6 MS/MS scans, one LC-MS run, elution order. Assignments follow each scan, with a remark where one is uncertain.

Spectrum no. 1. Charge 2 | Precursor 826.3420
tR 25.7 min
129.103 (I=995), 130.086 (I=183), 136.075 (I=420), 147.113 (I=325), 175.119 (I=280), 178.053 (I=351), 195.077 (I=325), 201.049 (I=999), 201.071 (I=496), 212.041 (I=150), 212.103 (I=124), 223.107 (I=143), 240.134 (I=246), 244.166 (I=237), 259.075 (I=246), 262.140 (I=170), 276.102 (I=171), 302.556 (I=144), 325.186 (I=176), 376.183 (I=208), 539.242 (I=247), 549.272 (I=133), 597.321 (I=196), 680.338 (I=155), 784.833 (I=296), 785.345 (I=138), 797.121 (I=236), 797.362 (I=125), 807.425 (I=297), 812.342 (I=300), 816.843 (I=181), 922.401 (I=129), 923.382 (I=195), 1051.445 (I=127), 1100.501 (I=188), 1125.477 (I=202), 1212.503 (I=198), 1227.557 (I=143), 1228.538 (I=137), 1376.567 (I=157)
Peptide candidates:
1) QM[+15.9949]YSGQQGSEYNDK as its M+1 isotope	0.99
Explained intensity: 43%; Measured neutral mass: 1650.669 Da (M+1 peak)
Marked peaks: 147.11 y1 | 262.14 y2 | 376.18 y3 | 539.24 y4 | 812.34 y7 | 1125.48 y10 | 1212.50 y11 | 276.10 b2 | 129.10 y1-H2O | 130.09 y1-NH3 | 922.40 y8-H2O | 923.38 y8-NH3 | 1051.45 y9-NH3 | 212.10 b2-CH4SO | 259.08 b2-NH3 | 816.84 precursor-H2O++ | 136.08 Imm-Y

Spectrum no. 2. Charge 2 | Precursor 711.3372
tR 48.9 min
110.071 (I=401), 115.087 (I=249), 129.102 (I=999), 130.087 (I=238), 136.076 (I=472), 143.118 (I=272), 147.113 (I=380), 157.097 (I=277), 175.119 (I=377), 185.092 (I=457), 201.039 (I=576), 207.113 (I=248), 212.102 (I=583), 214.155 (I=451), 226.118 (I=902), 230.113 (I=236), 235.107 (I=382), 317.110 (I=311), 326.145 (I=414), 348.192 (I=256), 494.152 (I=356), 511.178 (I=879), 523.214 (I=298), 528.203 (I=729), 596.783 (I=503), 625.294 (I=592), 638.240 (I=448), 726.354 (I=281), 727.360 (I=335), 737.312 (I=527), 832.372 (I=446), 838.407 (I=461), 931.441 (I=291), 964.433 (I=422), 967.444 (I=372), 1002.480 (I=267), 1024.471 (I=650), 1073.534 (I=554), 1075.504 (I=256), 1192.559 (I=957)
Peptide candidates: none found
Measured neutral mass: 1420.660 Da

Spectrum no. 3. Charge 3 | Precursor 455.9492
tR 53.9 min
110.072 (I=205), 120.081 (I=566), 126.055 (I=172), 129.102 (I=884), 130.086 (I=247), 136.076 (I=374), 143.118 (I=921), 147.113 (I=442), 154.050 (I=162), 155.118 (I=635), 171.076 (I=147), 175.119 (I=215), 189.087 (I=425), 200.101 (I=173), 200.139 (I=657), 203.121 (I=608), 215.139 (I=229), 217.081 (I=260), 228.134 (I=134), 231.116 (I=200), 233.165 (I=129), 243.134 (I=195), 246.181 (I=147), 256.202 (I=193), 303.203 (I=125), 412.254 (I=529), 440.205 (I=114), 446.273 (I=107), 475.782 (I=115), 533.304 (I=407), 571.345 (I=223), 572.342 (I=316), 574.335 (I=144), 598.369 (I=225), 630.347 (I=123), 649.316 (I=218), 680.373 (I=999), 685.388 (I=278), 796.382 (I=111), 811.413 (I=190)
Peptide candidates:
1) [+57.0215]-ILRPIIYHGVK	0.35
Measured neutral mass: 1364.826 Da
Marked peaks: 147.11 y1 | 246.18 y2 | 303.20 y3 | 598.37 y10++ | 129.10 y1-H2O | 130.09 y1-NH3 | 533.30 y9-NH3++ | 143.12 a1 | 256.20 a2 | 110.07 Imm-H | 136.08 Imm-Y

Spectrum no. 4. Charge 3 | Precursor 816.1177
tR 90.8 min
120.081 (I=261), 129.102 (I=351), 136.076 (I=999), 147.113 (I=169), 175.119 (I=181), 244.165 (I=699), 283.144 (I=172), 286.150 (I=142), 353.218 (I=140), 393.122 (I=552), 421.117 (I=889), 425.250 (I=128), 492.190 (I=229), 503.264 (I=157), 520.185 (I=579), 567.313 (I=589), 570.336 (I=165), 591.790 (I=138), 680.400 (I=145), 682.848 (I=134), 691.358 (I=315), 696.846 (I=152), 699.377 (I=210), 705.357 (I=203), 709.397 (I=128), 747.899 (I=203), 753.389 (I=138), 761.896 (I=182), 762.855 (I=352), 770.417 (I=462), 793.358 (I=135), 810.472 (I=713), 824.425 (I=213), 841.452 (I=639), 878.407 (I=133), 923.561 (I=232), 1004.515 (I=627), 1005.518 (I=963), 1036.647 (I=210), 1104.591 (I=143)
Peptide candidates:
1) ERPVQVDKDDNIIIPVGVVDPK as its M+1 isotope	0.90
Explained intensity: 33%; Protein match: Moesin/ezrin/radixin homolog 1 (GEV33_008956, A0A8J6LA58); Measured neutral mass: 2445.331 Da (M+1 peak)
Marked peaks: 147.11 y1 | 244.17 y2 | 810.47 y8 | 923.56 y9 | 1036.65 y10 | 286.15 b2 | 709.40 b6 | 824.43 b7 | 591.79 b10++ | 705.36 b12++ | 761.90 b13++ | 129.10 y1-H2O | 696.85 b12-NH3++ | 753.39 b13-NH3++ | 353.22 internal PVGV | 567.31 internal PVGVVD

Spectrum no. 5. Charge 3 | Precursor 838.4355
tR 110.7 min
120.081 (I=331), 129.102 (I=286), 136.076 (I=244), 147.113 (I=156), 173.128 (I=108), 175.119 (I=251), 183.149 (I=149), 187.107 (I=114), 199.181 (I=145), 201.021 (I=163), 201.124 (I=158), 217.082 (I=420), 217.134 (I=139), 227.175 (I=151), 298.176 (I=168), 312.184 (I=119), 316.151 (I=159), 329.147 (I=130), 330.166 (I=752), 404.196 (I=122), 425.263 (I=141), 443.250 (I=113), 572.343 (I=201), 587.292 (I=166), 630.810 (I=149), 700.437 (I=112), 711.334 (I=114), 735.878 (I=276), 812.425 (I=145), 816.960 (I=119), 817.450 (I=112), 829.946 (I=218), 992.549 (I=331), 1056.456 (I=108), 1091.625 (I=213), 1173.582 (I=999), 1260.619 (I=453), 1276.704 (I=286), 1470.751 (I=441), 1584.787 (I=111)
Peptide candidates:
1) TDLLATVDVNPLSPTYC[+57.0215]QVIHR as its M+1 isotope	0.99
Explained intensity: 63%; Protein match: Uncharacterized protein (GEV33_010743, A0A8J6L5V1); Measured neutral mass: 2512.285 Da (M+1 peak)
Marked peaks: 175.12 y1 | 425.26 y3 | 812.43 y6 | 1173.58 y9 | 587.29 y9++ | 1260.62 y10 | 630.81 y10++ | 1470.75 y12 | 735.88 y12++ | 1584.79 y13 | 217.08 b2 | 330.17 b3 | 443.25 b4 | 173.13 internal TV-CO | 199.18 internal LL-CO | 201.12 internal TV | 227.18 internal LL | 298.18 internal PLS | 316.15 internal TVD | 329.15 internal DVN | 136.08 Imm-Y

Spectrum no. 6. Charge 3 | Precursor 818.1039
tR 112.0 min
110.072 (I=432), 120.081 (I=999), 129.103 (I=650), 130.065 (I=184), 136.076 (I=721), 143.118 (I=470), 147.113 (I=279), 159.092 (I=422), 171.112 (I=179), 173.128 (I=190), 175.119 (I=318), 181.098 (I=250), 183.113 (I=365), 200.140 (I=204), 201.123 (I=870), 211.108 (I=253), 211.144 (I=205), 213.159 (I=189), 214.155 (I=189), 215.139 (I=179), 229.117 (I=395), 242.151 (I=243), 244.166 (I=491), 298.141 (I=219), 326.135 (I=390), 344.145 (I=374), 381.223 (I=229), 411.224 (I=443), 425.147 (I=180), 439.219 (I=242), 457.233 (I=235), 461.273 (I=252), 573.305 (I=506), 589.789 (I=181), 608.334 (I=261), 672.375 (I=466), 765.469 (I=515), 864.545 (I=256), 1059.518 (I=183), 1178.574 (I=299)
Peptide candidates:
1) EVDIVLESVNNNNFVGTIIHPK as its M+1 isotope	0.90
Explained intensity: 50%; Protein match: Staphylococcal nuclease domain-containing protein (GEV33_005017, A0A8J6HMA0); Measured neutral mass: 2451.290 Da (M+1 peak)
Marked peaks: 147.11 y1 | 244.17 y2 | 381.22 y3 | 765.47 y7 | 864.55 y8 | 229.12 b2 | 344.15 b3 | 457.23 b4 | 129.10 y1-H2O | 211.11 b2-H2O | 326.14 b3-H2O | 439.22 b4-H2O | 201.12 a2 | 213.16 internal IV | 215.14 internal TI | 110.07 Imm-H | 120.08 Imm-F

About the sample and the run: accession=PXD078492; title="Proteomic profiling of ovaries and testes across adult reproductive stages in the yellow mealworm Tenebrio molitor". The sample was obtained from Tenebrio molitor. Gonad proteins digested to peptides; EASY-nLC 1200 with C18 trap and 15 cm analytical column, 120-min gradient, Q Exactive HF, data-dependent acquisition. The protease here was trypsin. For these measurements the instrument was Q Exactive HF and fragmentation was done by HCD.